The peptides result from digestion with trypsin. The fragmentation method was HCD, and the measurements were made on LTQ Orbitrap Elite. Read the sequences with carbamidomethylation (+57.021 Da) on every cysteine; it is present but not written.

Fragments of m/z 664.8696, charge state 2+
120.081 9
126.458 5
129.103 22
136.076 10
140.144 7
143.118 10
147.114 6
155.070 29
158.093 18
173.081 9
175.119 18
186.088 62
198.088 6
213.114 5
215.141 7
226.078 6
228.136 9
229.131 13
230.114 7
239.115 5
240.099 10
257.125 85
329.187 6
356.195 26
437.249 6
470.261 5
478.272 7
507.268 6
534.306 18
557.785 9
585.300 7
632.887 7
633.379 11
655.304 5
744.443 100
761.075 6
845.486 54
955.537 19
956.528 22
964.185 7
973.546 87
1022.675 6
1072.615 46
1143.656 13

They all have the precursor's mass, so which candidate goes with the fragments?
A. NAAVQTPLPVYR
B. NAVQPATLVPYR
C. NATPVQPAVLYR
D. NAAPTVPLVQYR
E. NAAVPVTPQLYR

Answer A: NAAVQTPLPVYR.

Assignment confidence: 0.99
Fragment matches: 136.076 is imm. Y | 158.093 is a2 | 175.119 is y1 | 186.088 is b2 | 228.136 is internal VQ | 229.131 is a3 | 230.114 is internal QT | 239.115 is b3-H2O | 240.099 is b3-NH3 | 257.125 is b3 | 356.195 is b4 | 437.249 is y3 | 478.272 is y8-H2O^2 | 534.306 is y4 | 585.300 is b6 | 744.443 is y6 | 845.486 is y7 | 955.537 is y8-H2O | 956.528 is y8-NH3 | 973.546 is y8 | 1072.615 is y9 | 1143.656 is y10